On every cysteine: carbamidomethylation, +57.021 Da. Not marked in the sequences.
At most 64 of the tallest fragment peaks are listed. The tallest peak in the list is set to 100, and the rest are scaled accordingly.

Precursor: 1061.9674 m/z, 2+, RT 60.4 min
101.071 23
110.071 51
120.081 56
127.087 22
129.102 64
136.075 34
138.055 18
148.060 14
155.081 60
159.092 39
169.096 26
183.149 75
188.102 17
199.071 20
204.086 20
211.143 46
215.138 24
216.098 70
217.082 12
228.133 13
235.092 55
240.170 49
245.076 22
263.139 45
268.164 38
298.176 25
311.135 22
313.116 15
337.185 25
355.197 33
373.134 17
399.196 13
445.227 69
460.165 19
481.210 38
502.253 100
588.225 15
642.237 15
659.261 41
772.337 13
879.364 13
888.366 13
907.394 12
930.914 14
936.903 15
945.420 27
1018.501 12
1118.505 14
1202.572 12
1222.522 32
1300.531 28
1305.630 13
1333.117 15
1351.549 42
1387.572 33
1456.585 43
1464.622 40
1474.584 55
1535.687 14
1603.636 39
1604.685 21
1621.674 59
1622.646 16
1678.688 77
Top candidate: NTDEQALEDHFSSFGPISE
Confidence: 99%
Alternative assignments: none
Mods: none | Formula: C91H131N23O36 | Share of listed intensity explained: 70% | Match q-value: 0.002 | Protein: RNA-binding protein 3 (Rbm3, O89086) | Protein's organism: Mus musculus | Observed mass: 2121.920 Da
Peak identities:
mz,ion
148.060,y(1) +E
235.092,y(2) +S
445.227,y(4) +PI
502.253,y(5) +G
1222.522,y(11)
1351.549,y(12) +E
1535.687,y(14) +AL
216.098,b(2) +NT
460.165,b(4) +DE
588.225,b(5) +Q
659.261,b(6) +A
772.337,b(7) +L
1300.531,b(11)
1387.572,b(12) +S
1474.584,b(13) +S
1621.674,b(14) +F
1678.688,b(15) +G
888.366,b(16)²⁺ +P
217.082,y(2)-H2O
945.420,y(17)-H2O²⁺
199.071,b(2)-NH3
313.116,b(3)-H2O
642.237,b(6)-NH3
1456.585,b(13)-H2O
1603.636,b(14)-H2O
879.364,b(16)-H2O²⁺
188.102,a(2)
127.087,int(GP-CO)
155.081,int(GP)
183.149,int(PI-CO)
211.143,int(PI)
245.076,int(DE)
268.164,int(GPI)
298.176,int(PIS)
355.197,int(GPIS)
373.134,int(DEQ)
101.071,immonium Q
110.071,immonium H
120.081,immonium F

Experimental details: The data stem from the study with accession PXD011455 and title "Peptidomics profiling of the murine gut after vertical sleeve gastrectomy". The biological source of the sample is Mus musculus. Recorded for this sample: extract: 80% acetonitrile supernatant, HLB solid phase extraction, reduced and alkylated peptides. Digestion: none; peptides measured without protease treatment. Spectra from Q Exactive.